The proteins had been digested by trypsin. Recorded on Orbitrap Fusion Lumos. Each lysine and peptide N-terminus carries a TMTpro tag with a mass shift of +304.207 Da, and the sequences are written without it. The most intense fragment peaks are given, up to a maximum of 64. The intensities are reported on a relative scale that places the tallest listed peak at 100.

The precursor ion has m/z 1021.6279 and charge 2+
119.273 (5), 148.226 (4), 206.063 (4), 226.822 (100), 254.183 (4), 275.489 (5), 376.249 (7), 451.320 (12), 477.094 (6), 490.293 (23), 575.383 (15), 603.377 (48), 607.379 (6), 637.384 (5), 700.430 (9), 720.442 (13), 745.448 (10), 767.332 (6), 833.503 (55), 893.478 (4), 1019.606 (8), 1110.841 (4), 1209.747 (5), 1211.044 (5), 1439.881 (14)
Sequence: ANLPPLLSVPVGEK, 0.99
Modified residues: only the fixed ones; Elemental formula: C82[13C]14H162N18[15N]4O25; Precursor error: -1.0 ppm; Share of listed intensity explained: 58%; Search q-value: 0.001; Order not shown by the fragments: P5-L7, S8-V9, P10-V11, G12-E13
Peak annotations:
- 376.249: b1
- 451.320: y1
- 490.293: b2
- 575.383: a3
- 603.377: b3
- 607.379: internal PPLLSV
- 637.384: y3
- 700.430: b4
- 720.442: y11(2+)
- 833.503: y5
- 1019.606: y7
- 1209.747: b9
- 1439.881: y11